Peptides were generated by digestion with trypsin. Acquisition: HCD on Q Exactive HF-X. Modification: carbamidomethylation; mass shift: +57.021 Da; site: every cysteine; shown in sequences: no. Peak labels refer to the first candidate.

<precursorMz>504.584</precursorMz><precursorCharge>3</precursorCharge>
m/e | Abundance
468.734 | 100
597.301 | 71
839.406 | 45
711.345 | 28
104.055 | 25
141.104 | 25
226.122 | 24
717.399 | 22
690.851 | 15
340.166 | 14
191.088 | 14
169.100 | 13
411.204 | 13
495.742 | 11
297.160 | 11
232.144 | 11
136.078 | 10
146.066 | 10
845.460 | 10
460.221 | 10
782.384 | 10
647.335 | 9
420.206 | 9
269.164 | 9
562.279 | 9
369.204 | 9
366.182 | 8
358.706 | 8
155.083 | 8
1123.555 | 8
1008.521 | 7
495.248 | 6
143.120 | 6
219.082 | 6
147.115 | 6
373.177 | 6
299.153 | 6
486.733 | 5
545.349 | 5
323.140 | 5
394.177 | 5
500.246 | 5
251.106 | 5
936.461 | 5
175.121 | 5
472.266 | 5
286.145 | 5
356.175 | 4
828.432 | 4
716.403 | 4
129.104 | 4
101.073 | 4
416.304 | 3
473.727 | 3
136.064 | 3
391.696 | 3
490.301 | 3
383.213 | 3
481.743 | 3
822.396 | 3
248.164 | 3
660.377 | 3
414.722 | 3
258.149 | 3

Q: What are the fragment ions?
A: [(147.12, "y1"), (416.30, "y3"), (545.35, "y4"), (660.38, "y5"), (717.40, "y6"), (845.46, "y7"), (1008.52, "y8"), (1123.56, "y9"), (562.28, "y9(2+)"), (647.34, "y11(2+)"), (690.85, "y12(2+)"), (219.08, "b2"), (129.10, "y1-18"), (828.43, "y7-17"), (414.72, "y7-17(2+)"), (191.09, "a2"), (258.15, "int SGI"), (286.15, "int GID"), (373.18, "int SGID"), (101.07, "imm. Q"), (104.06, "imm. M"), (136.08, "imm. Y")]

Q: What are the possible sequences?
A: MSGIDYQGDEIRK (confidence 0.99)

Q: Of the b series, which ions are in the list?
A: b2.

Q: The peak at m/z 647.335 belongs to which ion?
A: m/z: 647.335 | Ion: y11(2+) | Description: the last 11 residues (GIDYQGDEIRK), charge 2+

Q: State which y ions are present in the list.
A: y1, y3, y4, y5, y6, y7, y8, y9, y11 and y12.

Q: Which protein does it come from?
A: Potassium-transporting ATPase ATP-binding subunit (kdpB, A0A2X0RXI4, Brochothrix thermosphacta), residues 384 to 396.